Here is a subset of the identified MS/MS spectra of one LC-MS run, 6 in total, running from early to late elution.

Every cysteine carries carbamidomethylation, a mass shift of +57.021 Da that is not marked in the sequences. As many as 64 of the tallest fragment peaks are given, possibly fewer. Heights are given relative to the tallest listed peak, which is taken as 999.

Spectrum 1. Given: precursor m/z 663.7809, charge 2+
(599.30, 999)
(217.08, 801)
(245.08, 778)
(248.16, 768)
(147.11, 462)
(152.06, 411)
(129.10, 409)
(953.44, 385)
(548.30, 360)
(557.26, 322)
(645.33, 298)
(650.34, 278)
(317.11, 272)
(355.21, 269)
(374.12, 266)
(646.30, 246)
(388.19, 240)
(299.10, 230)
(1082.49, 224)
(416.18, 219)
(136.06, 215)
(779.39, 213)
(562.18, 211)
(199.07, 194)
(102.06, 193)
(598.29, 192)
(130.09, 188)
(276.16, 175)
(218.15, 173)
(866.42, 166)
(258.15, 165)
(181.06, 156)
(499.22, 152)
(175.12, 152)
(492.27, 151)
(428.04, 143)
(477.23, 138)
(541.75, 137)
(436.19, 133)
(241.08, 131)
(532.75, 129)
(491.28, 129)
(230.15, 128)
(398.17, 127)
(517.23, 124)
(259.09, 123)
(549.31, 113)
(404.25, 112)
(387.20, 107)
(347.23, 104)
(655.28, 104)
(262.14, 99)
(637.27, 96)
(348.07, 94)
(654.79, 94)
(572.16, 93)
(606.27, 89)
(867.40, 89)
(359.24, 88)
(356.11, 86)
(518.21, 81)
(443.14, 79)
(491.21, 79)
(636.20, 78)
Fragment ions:
mz,ion
147.11,y1
218.15,y2
355.21,y3
492.27,y4
650.34,y6
779.39,y7
866.42,y8
953.44,y9
477.23,y9^2+
1082.49,y10
541.75,y10^2+
606.27,y11^2+
245.08,b2
374.12,b3
129.10,y1-H2O
130.09,y1-NH3
532.75,y10-H2O^2+
356.11,b3-H2O
443.14,b4-H2O
217.08,a2
655.28,parent-NH3^2+
102.06,imm(E)
Match: DEESSEGTHHAK
How sure: secure
PTMs: none
Taxon: Homo sapiens
Order not shown by the fragments: G7-T8

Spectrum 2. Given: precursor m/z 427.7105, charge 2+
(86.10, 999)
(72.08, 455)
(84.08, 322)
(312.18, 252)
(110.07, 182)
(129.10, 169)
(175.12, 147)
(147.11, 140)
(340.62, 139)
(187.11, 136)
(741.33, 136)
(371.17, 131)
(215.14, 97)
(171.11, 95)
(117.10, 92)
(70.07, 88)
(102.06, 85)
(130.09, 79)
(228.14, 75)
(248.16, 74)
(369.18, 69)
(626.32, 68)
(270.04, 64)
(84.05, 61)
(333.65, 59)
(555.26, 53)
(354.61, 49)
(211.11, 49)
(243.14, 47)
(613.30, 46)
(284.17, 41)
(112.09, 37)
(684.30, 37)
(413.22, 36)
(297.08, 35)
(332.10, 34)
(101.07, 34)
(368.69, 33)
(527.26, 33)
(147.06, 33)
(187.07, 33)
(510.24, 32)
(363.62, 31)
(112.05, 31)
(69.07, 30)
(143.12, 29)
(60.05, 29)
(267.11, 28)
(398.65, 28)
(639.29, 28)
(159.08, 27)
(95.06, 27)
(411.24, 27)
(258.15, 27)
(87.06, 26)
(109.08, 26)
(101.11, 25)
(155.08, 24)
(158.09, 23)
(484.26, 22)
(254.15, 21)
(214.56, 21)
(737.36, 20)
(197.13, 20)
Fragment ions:
mz,ion
175.12,y1
312.18,y2
555.26,y4
684.30,y5
741.33,y6
371.17,y6^2+
171.11,b2
158.09,y1-NH3
333.65,y5-H2O^2+
143.12,a2
84.05,imm(E-H2O)
86.10,imm(L/I)
101.07,imm(Q)
102.06,imm(E)
110.07,imm(H)
112.09,imm(R-NH3)
Match: IGEQDHR
How sure: secure
PTMs: none
Taxon: Homo sapiens
Order not shown by the fragments: Q4-D5

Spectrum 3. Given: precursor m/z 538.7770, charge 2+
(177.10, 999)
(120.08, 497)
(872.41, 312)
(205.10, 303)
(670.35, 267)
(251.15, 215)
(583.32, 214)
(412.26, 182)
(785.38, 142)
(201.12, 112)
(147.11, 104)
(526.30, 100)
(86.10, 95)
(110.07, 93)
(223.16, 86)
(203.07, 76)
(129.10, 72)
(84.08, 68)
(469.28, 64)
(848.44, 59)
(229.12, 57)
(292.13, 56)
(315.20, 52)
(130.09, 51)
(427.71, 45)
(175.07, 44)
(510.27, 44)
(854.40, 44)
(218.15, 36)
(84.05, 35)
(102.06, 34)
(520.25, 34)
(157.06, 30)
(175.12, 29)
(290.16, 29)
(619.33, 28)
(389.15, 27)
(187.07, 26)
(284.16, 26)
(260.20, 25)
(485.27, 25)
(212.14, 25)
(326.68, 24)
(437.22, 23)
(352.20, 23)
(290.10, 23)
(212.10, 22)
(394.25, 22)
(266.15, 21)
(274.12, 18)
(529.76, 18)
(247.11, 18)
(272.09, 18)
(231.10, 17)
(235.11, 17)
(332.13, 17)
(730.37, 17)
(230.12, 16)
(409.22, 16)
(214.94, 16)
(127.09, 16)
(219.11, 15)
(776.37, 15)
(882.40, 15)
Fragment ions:
mz,ion
147.11,y1
260.20,y2
619.33,y5
848.44,y7
229.12,b2
129.10,y1-H2O
130.09,y1-NH3
730.37,y6-NH3
201.12,a2
84.05,imm(E-H2O)
84.08,imm(K-NH3)
86.10,imm(L/I)
102.06,imm(E)
Match: VETQTEELK
How sure: probable
PTMs: none
Taxon: Homo sapiens
Order not shown by the fragments: V1-E2, T3-Q4, T5-E7

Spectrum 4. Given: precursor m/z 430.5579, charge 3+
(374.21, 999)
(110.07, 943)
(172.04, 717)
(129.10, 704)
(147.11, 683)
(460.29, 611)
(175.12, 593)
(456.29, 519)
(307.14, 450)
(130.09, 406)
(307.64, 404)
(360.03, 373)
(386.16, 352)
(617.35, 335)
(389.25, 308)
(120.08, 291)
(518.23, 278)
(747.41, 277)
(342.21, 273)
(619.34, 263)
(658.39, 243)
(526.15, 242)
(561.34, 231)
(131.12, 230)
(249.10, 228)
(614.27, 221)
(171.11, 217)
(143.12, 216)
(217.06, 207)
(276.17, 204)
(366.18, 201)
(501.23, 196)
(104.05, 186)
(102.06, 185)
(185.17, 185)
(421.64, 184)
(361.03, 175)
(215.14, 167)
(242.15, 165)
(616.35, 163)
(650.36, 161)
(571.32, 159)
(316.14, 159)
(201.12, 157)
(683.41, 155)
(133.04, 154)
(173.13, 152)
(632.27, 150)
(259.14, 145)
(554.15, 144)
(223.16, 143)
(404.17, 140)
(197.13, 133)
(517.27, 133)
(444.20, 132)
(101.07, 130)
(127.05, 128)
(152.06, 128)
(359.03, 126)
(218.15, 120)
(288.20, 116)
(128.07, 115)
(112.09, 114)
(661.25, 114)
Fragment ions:
mz,ion
175.12,y1
276.17,y2
389.25,y3
460.29,y4
561.34,y5
658.39,y6
404.17,b3
632.27,b5
259.14,y2-NH3
249.10,b2-H2O
386.16,b3-H2O
614.27,b5-H2O
307.64,b5-H2O^2+
102.06,a1
366.18,int HID
110.07,imm(H)
112.09,imm(R-NH3)
Match: EHHIDPTAITR
How sure: secure
PTMs: none
Taxon: Homo sapiens
Order not shown by the fragments: E1-H3, I4-D5

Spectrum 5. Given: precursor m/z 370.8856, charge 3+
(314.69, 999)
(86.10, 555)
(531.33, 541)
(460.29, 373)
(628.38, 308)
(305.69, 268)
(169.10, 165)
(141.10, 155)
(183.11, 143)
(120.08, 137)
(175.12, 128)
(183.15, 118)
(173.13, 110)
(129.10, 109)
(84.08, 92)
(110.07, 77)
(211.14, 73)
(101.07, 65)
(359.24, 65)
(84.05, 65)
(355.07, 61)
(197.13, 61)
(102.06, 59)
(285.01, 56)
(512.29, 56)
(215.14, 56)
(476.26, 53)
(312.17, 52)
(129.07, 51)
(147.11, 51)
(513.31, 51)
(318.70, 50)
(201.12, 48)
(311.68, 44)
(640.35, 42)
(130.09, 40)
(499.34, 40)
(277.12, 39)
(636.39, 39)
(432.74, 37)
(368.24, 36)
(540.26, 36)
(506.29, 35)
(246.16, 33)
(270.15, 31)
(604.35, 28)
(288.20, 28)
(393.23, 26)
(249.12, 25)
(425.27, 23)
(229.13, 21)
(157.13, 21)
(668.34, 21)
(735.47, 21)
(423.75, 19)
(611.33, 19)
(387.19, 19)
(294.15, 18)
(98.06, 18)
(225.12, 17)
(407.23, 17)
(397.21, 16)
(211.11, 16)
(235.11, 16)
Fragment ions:
mz,ion
147.11,y1
499.34,y4
636.39,y5
318.70,y5^2+
735.47,y6
368.24,y6^2+
506.29,y8^2+
129.10,y1-H2O
130.09,y1-NH3
423.75,y7-H2O^2+
229.13,b2-H2O
84.05,imm(E-H2O)
84.08,imm(K-NH3)
102.06,imm(E)
110.07,imm(H)
120.08,imm(F)
Match: VFEVHVRPK
How sure: probable
PTMs: none
Taxon: Homo sapiens
Order not shown by the fragments: F2-E3, V6-P8

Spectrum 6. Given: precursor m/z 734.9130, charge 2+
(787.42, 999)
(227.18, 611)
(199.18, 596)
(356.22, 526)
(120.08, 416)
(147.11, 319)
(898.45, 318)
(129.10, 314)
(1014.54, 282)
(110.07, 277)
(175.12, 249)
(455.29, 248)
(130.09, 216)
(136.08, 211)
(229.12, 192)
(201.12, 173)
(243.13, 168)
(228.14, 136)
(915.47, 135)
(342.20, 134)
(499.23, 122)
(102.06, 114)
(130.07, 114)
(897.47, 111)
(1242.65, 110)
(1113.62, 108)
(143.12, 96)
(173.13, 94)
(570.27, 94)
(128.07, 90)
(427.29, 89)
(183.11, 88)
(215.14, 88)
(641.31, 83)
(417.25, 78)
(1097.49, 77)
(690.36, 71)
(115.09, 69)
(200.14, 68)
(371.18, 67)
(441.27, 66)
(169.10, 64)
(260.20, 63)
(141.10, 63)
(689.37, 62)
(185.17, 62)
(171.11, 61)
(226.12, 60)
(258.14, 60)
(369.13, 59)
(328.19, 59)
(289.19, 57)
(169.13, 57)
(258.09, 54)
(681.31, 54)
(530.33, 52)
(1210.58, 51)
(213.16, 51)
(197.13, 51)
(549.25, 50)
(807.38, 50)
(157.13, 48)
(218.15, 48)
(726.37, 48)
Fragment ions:
mz,ion
147.11,y1
218.15,y2
289.19,y3
417.25,y4
530.33,y5
690.36,y6
787.42,y7
915.47,y8
1014.54,y9
1113.62,y10
1242.65,y11
227.18,b2
356.22,b3
455.29,b4
129.10,y1-H2O
130.09,y1-NH3
200.14,y2-H2O
201.12,y2-NH3
898.45,y8-NH3
199.18,a2
427.29,a4
215.14,int LE-CO
226.12,int QP
228.14,int VQ
229.12,int EV
243.13,int LE
258.09,int PC
328.19,int EVV
342.20,int LEV
371.18,int PCL
441.27,int LEVV
499.23,int QPCL
570.27,int PCLQA
641.31,int PCLQAA
102.06,imm(E)
Match: LLEVVQPCLQAAK
How sure: secure
PTMs: only the fixed ones
Taxon: Homo sapiens
Order not shown by the fragments: none

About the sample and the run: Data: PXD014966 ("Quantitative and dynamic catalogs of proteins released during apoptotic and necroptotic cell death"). Sample origin: Homo sapiens. Recorded for this sample: time: 1 h; method: label-free. The digesting enzyme was trypsin. Dissociation method: HCD.